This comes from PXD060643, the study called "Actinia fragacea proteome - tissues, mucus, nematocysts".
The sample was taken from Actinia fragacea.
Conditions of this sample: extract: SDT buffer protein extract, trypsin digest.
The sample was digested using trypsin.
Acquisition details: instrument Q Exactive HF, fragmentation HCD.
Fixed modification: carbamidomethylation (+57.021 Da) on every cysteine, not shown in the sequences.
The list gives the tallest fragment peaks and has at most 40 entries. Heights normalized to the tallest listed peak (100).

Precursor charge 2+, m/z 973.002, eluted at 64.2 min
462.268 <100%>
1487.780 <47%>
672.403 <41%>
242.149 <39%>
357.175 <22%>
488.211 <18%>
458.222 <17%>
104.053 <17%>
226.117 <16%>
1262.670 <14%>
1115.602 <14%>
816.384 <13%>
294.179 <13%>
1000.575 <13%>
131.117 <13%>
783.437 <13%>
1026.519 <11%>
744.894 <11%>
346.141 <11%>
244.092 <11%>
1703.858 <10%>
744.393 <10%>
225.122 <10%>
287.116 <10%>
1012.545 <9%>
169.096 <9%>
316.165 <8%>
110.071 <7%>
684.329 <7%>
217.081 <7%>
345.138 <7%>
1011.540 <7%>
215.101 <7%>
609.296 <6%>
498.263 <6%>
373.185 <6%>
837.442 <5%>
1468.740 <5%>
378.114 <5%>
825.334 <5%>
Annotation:
462.268 → y4
1487.780 → y13
672.403 → y6
242.149 → b2
357.175 → b3
488.211 → PQFD internal
458.222 → b4
226.117 → PQ internal
1262.670 → y11
1115.602 → y10
294.179 → y2
1000.575 → y9
783.437 → y7-NH3
744.894 → y13²⁺ M+1
244.092 → QD internal
1703.858 → y15
744.393 → y13²⁺
225.122 → b2-NH3
169.096 → PA internal
316.165 → PAF internal
217.081 → DT internal
345.138 → QDT internal
373.185 → PQF internal
Best candidate: IQDTPQFDSIQPIPAFK 99%
Elemental formula: C90H137N21O27; Bonds covered: 9 of 16; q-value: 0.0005; Source protein: Amine oxidase (LOC116296883, A0A6P8HWT9); Observed mass: 1943.989 Da